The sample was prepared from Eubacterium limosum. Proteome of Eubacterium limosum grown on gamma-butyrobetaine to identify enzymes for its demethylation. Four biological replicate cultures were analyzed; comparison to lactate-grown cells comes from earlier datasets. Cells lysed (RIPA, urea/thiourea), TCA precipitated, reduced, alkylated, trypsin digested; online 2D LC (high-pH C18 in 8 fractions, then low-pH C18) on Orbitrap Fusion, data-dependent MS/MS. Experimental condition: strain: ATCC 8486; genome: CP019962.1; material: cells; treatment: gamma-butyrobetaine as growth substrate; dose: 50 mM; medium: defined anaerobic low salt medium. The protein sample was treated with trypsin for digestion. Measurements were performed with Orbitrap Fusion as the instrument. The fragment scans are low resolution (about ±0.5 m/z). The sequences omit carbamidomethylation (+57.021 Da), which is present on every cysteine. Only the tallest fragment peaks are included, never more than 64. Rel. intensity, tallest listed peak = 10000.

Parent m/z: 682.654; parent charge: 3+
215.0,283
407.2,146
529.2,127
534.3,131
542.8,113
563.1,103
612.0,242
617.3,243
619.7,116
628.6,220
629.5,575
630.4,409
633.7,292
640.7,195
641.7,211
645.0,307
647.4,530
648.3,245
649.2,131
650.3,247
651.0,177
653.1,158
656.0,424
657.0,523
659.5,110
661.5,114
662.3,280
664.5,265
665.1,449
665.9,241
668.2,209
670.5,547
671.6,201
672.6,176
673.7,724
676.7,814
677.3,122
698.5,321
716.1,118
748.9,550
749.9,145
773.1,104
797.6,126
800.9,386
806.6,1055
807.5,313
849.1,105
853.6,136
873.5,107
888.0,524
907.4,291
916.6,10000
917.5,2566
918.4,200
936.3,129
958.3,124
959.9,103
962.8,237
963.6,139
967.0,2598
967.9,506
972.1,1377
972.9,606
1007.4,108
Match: LTGYDTYFLTGTDEHGQK
Confidence: 99%
Runners-up: nothing close
PTMs: none | Molecular formula: C91H132N22O32 | Theoretical neutral mass: 2044.9378 Da | Protein match: Methionine--tRNA ligase (metG, A0AAC9QRZ1) | Position in protein: 40-57 | Precursor neutral mass: 2044.940 Da | Residues whose order the peaks leave open: Y7-L9, T10-K18
Peak assignments: b2+ (215.0), precursor-H2O+++ (676.7), y12++ (698.5), y13++ (748.9), y14++ (806.6), y15++ (888.0), y16++ (916.6), y17++ (967.0), y9+ (972.1)